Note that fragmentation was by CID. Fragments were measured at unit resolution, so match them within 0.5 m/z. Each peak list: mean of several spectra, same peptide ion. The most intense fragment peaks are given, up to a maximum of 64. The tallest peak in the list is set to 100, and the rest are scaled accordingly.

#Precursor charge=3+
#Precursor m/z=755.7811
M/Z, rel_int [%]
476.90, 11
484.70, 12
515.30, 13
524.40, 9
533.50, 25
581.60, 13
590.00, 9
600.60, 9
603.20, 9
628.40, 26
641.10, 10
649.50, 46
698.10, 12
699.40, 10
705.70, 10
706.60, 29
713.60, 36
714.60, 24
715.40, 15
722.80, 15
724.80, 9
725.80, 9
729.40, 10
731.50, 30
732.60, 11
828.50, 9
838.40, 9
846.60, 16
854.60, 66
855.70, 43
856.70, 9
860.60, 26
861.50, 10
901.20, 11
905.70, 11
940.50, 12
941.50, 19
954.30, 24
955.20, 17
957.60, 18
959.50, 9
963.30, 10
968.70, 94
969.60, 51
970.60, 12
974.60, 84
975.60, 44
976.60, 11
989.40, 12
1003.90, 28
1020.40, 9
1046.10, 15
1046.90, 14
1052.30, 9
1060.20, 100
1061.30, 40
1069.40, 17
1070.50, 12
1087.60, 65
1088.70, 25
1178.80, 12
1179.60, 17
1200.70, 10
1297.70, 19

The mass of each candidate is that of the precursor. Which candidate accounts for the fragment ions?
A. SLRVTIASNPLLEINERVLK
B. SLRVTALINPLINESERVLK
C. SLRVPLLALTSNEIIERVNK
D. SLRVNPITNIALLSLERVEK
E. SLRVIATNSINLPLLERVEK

B (SLRVTALINPLINESERVLK). b and y ions that find a matching peak: 9 for A, 22 for B, 6 for C, 6 for D and 5 for E.

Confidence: 99%
Peak annotations:
* 515.30 = y4
* 524.40 = b10-H2O 2+
* 533.50 = b10 2+
* 590.00 = b11 2+
* 628.40 = b6
* 649.50 = y11 2+
* 706.60 = y12 2+
* 731.50 = y6
* 732.60 = y6 isotope
* 854.60 = b8
* 855.70 = b8 isotope
* 860.60 = y7
* 861.50 = y7 isotope
* 905.70 = y16 2+
* 954.30 = b17 2+
* 957.60 = y8-NH3
* 968.70 = b9
* 969.60 = b9 isotope
* 974.60 = y8
* 975.60 = y8 isotope
* 1003.90 = b18 2+
* 1060.20 = b19 2+
* 1087.60 = y9
* 1088.70 = y9 isotope
* 1178.80 = b11
* 1200.70 = y10
* 1297.70 = y11